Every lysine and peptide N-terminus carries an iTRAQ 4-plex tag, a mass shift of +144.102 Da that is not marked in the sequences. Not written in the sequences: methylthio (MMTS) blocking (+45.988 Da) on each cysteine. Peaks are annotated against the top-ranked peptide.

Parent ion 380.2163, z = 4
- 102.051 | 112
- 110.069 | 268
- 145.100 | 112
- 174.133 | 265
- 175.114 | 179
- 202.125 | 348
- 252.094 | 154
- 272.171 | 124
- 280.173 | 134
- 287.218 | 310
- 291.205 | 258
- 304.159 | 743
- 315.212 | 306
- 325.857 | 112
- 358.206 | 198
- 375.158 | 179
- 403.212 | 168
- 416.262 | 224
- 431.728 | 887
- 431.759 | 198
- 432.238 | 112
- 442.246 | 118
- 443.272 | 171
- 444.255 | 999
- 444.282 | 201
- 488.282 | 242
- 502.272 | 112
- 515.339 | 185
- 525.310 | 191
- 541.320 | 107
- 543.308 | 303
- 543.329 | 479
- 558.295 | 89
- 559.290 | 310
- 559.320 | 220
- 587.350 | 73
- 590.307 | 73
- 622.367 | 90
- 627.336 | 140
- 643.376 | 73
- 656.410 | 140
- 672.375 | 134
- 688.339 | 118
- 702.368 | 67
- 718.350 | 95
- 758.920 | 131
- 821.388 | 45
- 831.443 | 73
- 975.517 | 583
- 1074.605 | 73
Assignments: 304.159: y2; 403.212: y5²⁺; 431.728: y6²⁺; 975.517: y7; 1074.605: y8; 315.212: b2; 444.255: b3; 543.329: b4; 656.410: b5; 672.375: b10²⁺; 525.310: b4-H2O; 174.133: a1; 287.218: a2; 416.262: a3; 502.272: NKD internal; 559.290: GNKD internal
Rank 1: GLEVLGNKDER
Match probability: 99%
Also possible: -
Modified residues: only the fixed ones
Elemental formula: C59[13C]6H112N18[15N]2O21
Theoretical neutral mass: 1516.8453 Da
Cleavages seen: 7 of 10
Observed mass: 1516.836 Da
Stretches of unproven order: G1-L2, N7-D9

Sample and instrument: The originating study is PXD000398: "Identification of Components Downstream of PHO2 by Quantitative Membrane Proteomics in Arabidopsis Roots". The sample comes from Arabidopsis thaliana. Root membrane proteins were digested with trypsin, labelled with iTRAQ 4-plex and fractionated by SCX. LC-MS/MS ran on a Waters Q-TOF Premier (replicate 1) or an AB SCIEX TripleTOF 5600 (replicates 2 and 3). Sample details: material: root; fraction: SCX fraction 48. Peptides were generated by digestion with trypsin. Spectra were acquired on TripleTOF 5600.